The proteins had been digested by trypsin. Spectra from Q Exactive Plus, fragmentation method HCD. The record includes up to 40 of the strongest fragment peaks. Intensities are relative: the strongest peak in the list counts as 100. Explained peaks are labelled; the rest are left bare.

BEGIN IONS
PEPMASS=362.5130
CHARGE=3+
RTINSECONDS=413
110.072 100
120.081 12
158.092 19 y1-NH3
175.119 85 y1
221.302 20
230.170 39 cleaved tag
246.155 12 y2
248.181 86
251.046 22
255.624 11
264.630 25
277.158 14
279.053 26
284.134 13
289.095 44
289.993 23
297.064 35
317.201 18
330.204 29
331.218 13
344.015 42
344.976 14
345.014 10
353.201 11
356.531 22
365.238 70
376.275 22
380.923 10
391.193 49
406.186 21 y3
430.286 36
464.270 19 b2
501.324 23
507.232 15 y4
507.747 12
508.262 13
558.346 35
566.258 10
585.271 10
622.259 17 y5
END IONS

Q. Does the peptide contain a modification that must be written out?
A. Yes, the peptide bears a TMT 6/10/11-plex tag on the N-terminus and carbamidomethylation on C5.

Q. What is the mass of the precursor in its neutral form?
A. Taking the proton mass 1.00728 off the m/z and then multiplying by 3 gives 1084.517 Da.

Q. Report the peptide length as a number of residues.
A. 7 residues long.

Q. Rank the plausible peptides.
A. (tmt)-AYDTC(cam)AR (prob. 0.99)
Probably co-isolated: (tmt)-SLAGHTDR (3+), giving 391.193 y3 | 430.286 b2 | 501.324 b3 | 558.346 b4 | 585.271 y5